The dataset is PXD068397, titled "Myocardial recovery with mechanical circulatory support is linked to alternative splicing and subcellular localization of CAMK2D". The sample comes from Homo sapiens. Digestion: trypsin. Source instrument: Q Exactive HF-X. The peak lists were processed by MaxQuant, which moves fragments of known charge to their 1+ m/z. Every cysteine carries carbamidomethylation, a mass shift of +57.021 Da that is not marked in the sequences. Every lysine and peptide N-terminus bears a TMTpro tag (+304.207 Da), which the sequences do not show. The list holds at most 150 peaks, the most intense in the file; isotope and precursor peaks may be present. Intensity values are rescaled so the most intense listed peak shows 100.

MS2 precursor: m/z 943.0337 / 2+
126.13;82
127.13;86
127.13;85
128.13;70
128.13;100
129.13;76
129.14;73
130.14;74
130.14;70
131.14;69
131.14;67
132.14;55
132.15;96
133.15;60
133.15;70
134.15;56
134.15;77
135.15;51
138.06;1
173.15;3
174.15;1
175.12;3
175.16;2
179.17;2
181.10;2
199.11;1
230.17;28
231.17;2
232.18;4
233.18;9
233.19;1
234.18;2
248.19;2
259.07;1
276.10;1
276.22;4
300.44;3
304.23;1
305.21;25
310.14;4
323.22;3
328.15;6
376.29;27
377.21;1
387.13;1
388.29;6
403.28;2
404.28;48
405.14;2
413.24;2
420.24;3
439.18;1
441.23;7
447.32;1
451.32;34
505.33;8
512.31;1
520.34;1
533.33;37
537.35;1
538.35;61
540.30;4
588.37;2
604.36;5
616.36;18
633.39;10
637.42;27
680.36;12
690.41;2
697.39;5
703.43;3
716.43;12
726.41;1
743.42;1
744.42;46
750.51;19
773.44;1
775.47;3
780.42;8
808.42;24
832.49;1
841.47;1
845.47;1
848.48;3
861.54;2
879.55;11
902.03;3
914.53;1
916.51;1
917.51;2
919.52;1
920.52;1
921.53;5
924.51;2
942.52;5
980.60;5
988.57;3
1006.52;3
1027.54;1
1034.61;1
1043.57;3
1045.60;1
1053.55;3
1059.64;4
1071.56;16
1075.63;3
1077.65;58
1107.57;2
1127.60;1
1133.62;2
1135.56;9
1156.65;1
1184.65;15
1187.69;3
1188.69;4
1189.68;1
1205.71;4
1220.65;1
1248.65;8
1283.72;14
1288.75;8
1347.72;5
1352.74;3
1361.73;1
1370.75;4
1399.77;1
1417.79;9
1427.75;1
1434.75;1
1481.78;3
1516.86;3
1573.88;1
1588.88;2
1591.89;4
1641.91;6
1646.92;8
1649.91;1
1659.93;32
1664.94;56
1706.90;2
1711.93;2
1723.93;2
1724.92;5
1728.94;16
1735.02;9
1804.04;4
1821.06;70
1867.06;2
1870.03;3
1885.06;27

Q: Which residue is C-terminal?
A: Lysine, i.e. K.

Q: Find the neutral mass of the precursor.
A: Mass (neutral) 1884.053 Da, computed as (m/z − 1.00728) × 2.

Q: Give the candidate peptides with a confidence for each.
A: VEM[Oxidation]QPTELVSK
Conf.: 99%

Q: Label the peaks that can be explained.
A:
451.32 y1 +K
538.35 y2 +S
637.42 y3 +V
750.51 y4 +L
879.55 y5 +E
980.60 y6 +T
1077.65 y7 +P
1205.71 y8 +Q
1352.74 y9 +M[Oxidation]
1481.78 y10 +E
404.28 b1 +V
533.33 b2 +E
680.36 b3 +M[Oxidation]
808.42 b4 +Q
1006.52 b6 +PT
1135.56 b7 +E
1248.65 b8 +L
1347.72 b9 +V
1434.75 b10 +S
520.34 y2-H2O
861.54 y5-H2O
1059.64 y7-H2O
1187.69 y8-H2O
1188.69 y8-NH3
1288.75 y9-CH4SO
1417.79 y10-CH4SO
616.36 b3-CH4SO
744.42 b4-CH4SO
841.47 b5-CH4SO
942.52 b6-CH4SO
1071.56 b7-CH4SO
1184.65 b8-CH4SO
1283.72 b9-CH4SO
1370.75 b10-CH4SO
376.29 a1
505.33 a2
780.42 a4
1107.57 a7
1220.65 a8
1885.06 precursor
181.10 internal-PT-H2O
199.11 internal-PT
276.10 internal-M[Oxidation]Q
310.14 internal-PTE-H2O
328.15 internal-PTE
387.13 internal-EM[Oxidation]Q-H2O
405.14 internal-EM[Oxidation]Q
441.23 internal-PTEL
540.30 internal-PTELV
305.21 whole tag
126.13 reporter
127.13 reporter
127.13 reporter
128.13 reporter
128.13 reporter
129.13 reporter
129.14 reporter
130.14 reporter
130.14 reporter
131.14 reporter
131.14 reporter
132.14 reporter
132.15 reporter
133.15 reporter
133.15 reporter
134.15 reporter
134.15 reporter
135.15 reporter

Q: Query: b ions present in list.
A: b1, b2, b3, b4, b6, b7, b8, b9 and b10.